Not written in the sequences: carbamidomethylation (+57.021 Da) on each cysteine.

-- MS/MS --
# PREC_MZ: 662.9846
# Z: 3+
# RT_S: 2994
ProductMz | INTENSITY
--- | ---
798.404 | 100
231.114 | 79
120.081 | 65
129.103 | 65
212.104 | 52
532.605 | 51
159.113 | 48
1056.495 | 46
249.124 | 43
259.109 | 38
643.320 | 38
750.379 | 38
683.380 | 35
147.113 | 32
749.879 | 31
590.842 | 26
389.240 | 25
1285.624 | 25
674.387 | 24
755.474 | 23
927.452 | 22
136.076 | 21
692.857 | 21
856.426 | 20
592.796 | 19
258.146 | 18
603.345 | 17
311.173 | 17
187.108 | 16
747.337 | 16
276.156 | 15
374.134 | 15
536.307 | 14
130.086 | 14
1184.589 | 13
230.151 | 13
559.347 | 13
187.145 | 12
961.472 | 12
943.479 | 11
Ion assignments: 147.113 is y1; 276.156 is y2; 389.240 is y3; 536.307 is y4; 683.380 is y5; 798.404 is y6; 927.452 is y7; 1056.495 is y8; 1184.589 is y9; 592.796 is y9(2+); 1285.624 is y10; 643.320 is y10(2+); 692.857 is y11(2+); 749.879 is y12(2+); 532.605 is y13(3+); 129.103 is y1-H2O; 130.086 is y1-NH3; 258.146 is y2-H2O; 259.109 is b2-H2O; 374.134 is b3-H2O; 249.124 is a2; 212.104 is int PN; 230.151 is int TK; 311.173 is int PNV; 120.081 is immonium F; 750.379 is y12(2+)+i
Top candidate: EFDPNVTKEEDFFLEK
Probability: 99%
Molecular formula: C91H131N19O31
Calculated mass: 1985.9258 Da
Precursor error: +3.1 ppm
Matched intensity: 72%
Cleavages seen: 13 of 15
Source protein: Serpin A12 (SERPINA12, Q8IW75)
Protein's organism: Homo sapiens
Observed mass: 1985.932 Da
Order not fixed by the main ion series: E1-D3

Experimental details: Origin (species): Homo sapiens. Fragmentation was done with HCD.